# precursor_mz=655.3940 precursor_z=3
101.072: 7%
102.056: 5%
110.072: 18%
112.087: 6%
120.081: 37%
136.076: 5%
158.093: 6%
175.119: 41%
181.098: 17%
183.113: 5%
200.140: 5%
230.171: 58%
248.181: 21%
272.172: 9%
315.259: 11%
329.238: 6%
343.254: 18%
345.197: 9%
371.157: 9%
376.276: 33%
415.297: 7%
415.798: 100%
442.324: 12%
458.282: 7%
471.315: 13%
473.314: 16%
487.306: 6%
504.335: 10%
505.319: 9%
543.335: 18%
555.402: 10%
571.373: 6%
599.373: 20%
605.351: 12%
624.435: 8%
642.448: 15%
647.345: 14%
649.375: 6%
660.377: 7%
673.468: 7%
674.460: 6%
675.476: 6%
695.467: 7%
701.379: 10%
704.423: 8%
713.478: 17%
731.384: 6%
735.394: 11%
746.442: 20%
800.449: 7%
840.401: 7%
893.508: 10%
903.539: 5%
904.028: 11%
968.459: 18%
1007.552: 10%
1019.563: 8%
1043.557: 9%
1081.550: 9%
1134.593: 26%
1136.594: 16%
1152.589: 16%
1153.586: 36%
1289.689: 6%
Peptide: [TMT6plex]-DLFVTVDDPK[TMT6plex]K[TMT6plex] [99%]
Modifications: a TMT 6/10/11-plex tag on the N-terminus, a TMT 6/10/11-plex tag on K10 and a TMT 6/10/11-plex tag on K11 | Chemical formula: C82[13C]12H153N16[15N]3O25 | Measured neutral mass: 1963.160 Da
Fragment matches: {"y1+": 376.276, "y3++": 415.798, "y4++": 473.314, "b1+": 345.197, "b2+": 458.282, "b3+": 605.351, "b4+": 704.423, "b7+": 1019.563, "b8+": 1134.593, "F immonium": 120.081, "tag ion": 230.171}
Looks chimeric with: [TMT6plex]-LQQFFNER/2 at m/z 655.86, with y1+ 175.119, b2+ 471.315, b3+ 599.373, b4+ 746.442, y6+ 840.401, b5+ 893.508, y7+ 968.459, b6+ 1007.552, b7+ 1136.594

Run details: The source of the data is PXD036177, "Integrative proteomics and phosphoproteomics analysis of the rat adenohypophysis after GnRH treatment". Sample: Rattus norvegicus. Recorded for this sample: material: adenohypophysis; multiplexed conditions: negative control and GnRH (gonadorelin) treated. Protease used: trypsin. Fragmentation: HCD; instrument: Q Exactive HF.